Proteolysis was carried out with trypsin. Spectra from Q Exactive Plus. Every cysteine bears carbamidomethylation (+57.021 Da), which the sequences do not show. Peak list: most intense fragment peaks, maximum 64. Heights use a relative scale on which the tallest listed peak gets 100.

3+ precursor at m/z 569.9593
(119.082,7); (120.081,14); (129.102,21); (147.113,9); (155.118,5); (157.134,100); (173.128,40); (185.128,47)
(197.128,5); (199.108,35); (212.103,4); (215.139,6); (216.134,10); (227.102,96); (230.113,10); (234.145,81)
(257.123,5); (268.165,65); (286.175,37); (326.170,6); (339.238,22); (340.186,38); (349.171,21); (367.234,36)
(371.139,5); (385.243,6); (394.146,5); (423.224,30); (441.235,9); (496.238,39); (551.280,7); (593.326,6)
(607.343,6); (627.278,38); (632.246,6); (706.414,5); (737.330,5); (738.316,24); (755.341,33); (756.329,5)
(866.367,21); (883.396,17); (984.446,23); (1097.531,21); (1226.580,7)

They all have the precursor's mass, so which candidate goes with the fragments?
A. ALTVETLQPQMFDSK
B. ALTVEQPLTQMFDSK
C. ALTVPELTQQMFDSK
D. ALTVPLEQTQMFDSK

Which one? C, ALTVPELTQQMFDSK.

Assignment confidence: 0.99
Annotation: {"a2": 157.134, "int PE": 227.102, "y2": 234.145, "b3-18": 268.165, "b2": 185.128, "y4": 496.238, "int PEL": 340.186, "y5": 627.278, "b3": 286.175, "b4-18": 367.234, "int PE-28": 199.108, "y6": 755.341, "y6-17": 738.316, "y8": 984.446, "y1-18": 129.102, "y3": 349.171, "y9": 1097.531, "y7-17": 866.367, "y7": 883.396, "F immonium": 120.081, "int TQ": 230.113, "y2-18": 216.134, "int PELT": 441.235, "y1": 147.113, "y10": 1226.580, "b4": 385.243, "int LT": 215.139, "b6-18": 593.326, "int VPE": 326.170, "int VP": 197.128, "b7-18": 706.414, "int QQ": 257.123, "y6-18": 737.330, "int MFD": 394.146, "int TQ-18": 212.103}